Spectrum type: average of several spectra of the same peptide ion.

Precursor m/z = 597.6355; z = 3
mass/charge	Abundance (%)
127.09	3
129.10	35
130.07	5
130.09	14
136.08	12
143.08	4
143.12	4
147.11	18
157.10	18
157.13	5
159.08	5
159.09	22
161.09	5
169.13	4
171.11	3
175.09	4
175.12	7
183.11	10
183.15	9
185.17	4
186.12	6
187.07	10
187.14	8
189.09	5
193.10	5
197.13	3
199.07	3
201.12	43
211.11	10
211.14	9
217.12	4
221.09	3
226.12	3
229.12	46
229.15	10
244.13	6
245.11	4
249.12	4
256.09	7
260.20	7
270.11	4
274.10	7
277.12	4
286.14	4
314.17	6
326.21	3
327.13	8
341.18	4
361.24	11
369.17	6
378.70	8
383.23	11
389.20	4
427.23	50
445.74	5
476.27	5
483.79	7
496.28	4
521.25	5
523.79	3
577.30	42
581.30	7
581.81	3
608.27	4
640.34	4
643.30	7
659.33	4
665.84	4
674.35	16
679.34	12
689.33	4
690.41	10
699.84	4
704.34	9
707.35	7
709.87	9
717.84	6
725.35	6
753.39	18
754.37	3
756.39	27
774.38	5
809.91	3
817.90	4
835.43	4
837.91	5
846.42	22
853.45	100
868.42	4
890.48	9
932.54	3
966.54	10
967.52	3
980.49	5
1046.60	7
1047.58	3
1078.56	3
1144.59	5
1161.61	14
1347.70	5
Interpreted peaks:
m/z 147.11: y1 +K
m/z 260.20: y2 +L
m/z 361.24: y3 +T
m/z 476.27: y4 +D
m/z 690.41: y6 +IT
m/z 932.54: y8 +NK
m/z 523.79: y9(2+) +N
m/z 1161.61: y10 +D
m/z 1347.70: y11 +W
m/z 674.35: y11(2+)
m/z 709.87: y12(2+) +A
m/z 753.39: y13(2+) +S
m/z 817.90: y14(2+) +E
m/z 846.42: y15(2+) +G
m/z 157.10: b2 +VG
m/z 286.14: b3 +E
m/z 130.09: y1-NH3
m/z 1144.59: y10-NH3
m/z 665.84: y11-NH3(2+)
m/z 837.91: y15-NH3(2+)
m/z 129.10: a2
m/z 256.09: internal GES-H2O
m/z 274.10: internal GES
m/z 159.09: immonium W
Leading candidate: VGESAWDNNKITDTLK [99%]
Modified residues: none
Formula: C77H123N21O28
Share of listed intensity explained: 27%
Order not shown by the fragments: N9-K10, I11-T12

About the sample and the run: The origin of the sample is Escherichia coli. Ion dissociation was performed by HCD.